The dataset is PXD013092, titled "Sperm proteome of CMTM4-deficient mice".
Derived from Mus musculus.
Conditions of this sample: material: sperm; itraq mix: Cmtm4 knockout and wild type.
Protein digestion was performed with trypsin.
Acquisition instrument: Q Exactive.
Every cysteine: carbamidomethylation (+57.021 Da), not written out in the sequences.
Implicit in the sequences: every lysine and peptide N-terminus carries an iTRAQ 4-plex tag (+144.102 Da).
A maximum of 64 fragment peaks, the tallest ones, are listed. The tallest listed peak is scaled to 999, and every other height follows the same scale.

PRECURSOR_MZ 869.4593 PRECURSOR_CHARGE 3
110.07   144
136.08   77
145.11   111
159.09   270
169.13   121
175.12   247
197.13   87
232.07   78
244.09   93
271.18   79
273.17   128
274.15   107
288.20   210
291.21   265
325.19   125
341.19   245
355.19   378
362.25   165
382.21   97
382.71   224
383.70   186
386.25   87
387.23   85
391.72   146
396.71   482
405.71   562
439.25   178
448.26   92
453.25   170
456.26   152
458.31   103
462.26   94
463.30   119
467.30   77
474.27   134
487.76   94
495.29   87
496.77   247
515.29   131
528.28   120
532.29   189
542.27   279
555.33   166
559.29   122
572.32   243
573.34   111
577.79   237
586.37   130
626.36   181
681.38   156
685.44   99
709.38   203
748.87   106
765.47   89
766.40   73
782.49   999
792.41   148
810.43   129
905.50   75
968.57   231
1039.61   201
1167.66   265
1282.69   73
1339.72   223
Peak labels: y1 +R 175.12, y2 +I 288.20, y4 +GL 458.31, y5 +Q 586.37, y6 +V 685.44, y7 +P 782.49, y8 +W 968.57, y9 +A 1039.61, y11 +GA 1167.66, y12 +D 1282.69, y13 +G 1339.72, b1 +Q 273.17, b2 +I 386.25, b3 +E 515.29, b4 +G 572.32, b5 +H 709.38, b5++ 355.19, b6 +T 810.43, b6++ 405.71, b7++ +I 462.26, b8++ +C 542.27, b9++ +A 577.79, b13++ 748.87, y2-NH3 271.18, y7-NH3 765.47, b6-H2O 792.41, b6-H2O++ 396.71, b7-H2O 905.50, b7-H2O++ 453.25, a5 681.38, internal PV-CO 169.13, internal PV 197.13, internal CA 232.07, internal DGA 244.09, internal PVQ 325.19, internal PVQG 382.21, internal PVQGL 495.29, H immonium 110.07, W immonium 159.09, cleaved tag 145.11
Hits:
- QIEGHTICALGDGAAWPVQGLIR, 99%
Mods: only the fixed ones
Chemical formula: C112[13C]3H184N33[15N]O33S
Monoisotopic mass: 2605.3557 Da
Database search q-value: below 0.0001
From protein: NADH dehydrogenase [ubiquinone] flavoprotein 1, mitochondrial (Ndufv1, Q91YT0)
Protein positions: 418-440
Organism: Mus musculus
Observed mass: 2605.356 Da